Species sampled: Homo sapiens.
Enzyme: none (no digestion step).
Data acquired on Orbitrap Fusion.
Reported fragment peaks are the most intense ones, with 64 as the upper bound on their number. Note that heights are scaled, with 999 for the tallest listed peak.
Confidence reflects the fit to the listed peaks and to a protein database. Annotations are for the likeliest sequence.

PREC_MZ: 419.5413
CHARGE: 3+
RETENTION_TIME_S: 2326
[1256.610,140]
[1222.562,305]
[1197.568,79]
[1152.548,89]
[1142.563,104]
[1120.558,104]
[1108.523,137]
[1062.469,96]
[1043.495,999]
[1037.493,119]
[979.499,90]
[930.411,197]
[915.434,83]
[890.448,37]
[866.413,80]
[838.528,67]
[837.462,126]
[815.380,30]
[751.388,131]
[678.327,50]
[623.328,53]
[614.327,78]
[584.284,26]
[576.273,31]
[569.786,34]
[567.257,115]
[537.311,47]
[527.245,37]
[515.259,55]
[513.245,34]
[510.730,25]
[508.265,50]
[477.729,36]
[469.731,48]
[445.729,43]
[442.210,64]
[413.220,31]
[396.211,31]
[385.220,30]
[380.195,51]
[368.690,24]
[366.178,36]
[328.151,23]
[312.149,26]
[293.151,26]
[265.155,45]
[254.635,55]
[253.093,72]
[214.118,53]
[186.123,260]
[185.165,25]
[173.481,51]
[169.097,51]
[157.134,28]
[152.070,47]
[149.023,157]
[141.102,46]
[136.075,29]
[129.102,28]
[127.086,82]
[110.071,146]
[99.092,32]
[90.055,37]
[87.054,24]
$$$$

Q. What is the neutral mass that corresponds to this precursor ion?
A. M = (m/z − 1.00728) × 3 = 1255.602 Da.

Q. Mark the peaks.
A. 90.055 y1, 678.327 y6, 815.380 y7, 930.411 y8, 1043.495 y9, 1142.563 y10, 214.118 b2, 584.284 b10^2, 515.259 y5-64, 614.327 y6-64, 751.388 y7-64, 866.413 y8-64, 979.499 y9-64, 513.245 y9-18^2, 87.054 a1, 186.123 a2, 1256.610 precursor, 366.178 int(IDH), 508.265 int(DHVR), 110.071 imm(H)

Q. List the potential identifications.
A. NVIDHVRDM[+15.9949]AA [confident, 99%]

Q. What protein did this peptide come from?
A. Anaphase-promoting complex subunit 7 (ANAPC7, Q9UJX3), residues 2 to 12.